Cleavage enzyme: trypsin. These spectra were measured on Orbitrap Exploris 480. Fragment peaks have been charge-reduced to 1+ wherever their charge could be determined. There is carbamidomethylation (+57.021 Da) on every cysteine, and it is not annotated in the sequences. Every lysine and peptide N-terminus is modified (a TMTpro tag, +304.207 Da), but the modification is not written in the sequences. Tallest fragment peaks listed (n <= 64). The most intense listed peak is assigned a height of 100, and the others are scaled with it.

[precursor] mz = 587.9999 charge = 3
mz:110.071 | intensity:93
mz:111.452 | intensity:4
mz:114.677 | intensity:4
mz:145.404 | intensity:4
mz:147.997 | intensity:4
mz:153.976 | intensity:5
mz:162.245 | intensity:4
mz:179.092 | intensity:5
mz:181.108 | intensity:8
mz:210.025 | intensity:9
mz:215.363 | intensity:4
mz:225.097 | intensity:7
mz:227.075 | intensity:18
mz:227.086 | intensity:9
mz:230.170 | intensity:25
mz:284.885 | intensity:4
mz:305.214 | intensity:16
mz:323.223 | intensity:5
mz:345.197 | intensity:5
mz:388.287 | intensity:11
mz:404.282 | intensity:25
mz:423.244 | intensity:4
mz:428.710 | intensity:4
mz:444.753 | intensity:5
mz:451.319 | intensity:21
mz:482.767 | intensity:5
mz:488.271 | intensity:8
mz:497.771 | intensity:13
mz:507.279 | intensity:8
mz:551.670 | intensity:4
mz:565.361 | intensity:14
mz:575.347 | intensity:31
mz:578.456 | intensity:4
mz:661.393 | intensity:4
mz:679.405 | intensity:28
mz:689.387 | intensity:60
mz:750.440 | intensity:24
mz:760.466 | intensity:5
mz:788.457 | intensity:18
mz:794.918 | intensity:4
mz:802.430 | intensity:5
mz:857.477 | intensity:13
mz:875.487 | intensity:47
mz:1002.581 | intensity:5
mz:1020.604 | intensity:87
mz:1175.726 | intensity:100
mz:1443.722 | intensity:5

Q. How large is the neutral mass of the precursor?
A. Applying (m/z − 1.00728) × 3 yields 1760.978 Da.

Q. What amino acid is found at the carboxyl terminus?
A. That is lysine (K).

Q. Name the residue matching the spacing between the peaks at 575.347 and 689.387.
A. Measured gap 114.040 versus residue mass 114.043: a match to asparagine (N).

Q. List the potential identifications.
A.
#1 VGNNVSHANNK (99%)

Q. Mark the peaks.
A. 451.319 = y1 | 565.361 = y2 | 679.405 = y3 | 750.440 = y4 | 404.282 = b1 | 575.347 = b3 | 689.387 = b4 | 788.457 = b5 | 875.487 = b6 | 661.393 = y3-H2O | 857.477 = b6-H2O | 497.771 = b7-H2O^2+ | 760.466 = a5 | 225.097 = SH internal | 110.071 = Imm-H | 305.214 = cleaved tag

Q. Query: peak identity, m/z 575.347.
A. That peak, m/z 575.347, is b3: the first 3 residues (VGN), charge 1+.

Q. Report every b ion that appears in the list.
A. b1, b3, b4, b5 and b6.